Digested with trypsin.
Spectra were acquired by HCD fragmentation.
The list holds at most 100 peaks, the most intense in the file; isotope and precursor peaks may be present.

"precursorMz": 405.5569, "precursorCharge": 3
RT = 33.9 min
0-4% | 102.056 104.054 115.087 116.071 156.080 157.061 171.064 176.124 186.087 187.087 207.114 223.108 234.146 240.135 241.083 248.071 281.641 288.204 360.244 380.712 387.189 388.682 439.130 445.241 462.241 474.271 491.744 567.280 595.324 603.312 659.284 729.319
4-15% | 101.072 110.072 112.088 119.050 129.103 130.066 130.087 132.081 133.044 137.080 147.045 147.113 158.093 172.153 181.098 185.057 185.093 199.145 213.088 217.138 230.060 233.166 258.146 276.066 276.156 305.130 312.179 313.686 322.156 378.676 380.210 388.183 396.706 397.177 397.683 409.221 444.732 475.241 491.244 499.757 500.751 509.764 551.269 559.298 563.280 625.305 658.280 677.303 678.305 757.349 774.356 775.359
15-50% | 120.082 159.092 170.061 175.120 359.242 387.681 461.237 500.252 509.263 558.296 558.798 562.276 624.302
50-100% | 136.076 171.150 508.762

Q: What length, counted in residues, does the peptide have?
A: Number of residues: 10.

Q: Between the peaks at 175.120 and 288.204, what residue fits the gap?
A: That is a gap of 113.084, so it matches leucine or isoleucine (L/I) (residue mass 113.084).

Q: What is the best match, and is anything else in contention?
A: VVQEREDALR
Probability: 0.99
Alternative assignments: none close

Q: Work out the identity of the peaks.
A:
101.07 → Q immonium
102.06 → E immonium
112.09 → R-NH3 immonium
158.09 → y1-NH3
171.15 → a2
172.15 → a2 isotope
175.12 → y1
176.12 → y1 isotope
199.15 → b2
288.20 → y2
359.24 → y3
360.24 → y3 isotope
380.21 → y6++
380.71 → y6++ isotope
444.73 → y7++
474.27 → y4
499.76 → y8-H2O++
500.25 → y8-NH3++
500.75 → y8-NH3++ isotope
508.76 → y8++
509.26 → y8++ isotope
509.76 → y8++ 2nd isotope
558.30 → y9++
558.80 → y9++ isotope
559.30 → y9++ 2nd isotope
595.32 → b5-NH3
603.31 → y5

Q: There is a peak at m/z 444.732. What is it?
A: What appears at m/z 444.732 is y7++, namely the last 7 residues (EREDALR), charge 2+.

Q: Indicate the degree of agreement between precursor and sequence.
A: The m/z should be 405.5544 in theory, so the error is +6.1 ppm.

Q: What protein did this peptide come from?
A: Large ribosomal subunit protein uL29m (MRPL47, Q9HD33), residues 145 to 154.

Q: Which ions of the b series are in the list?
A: b2.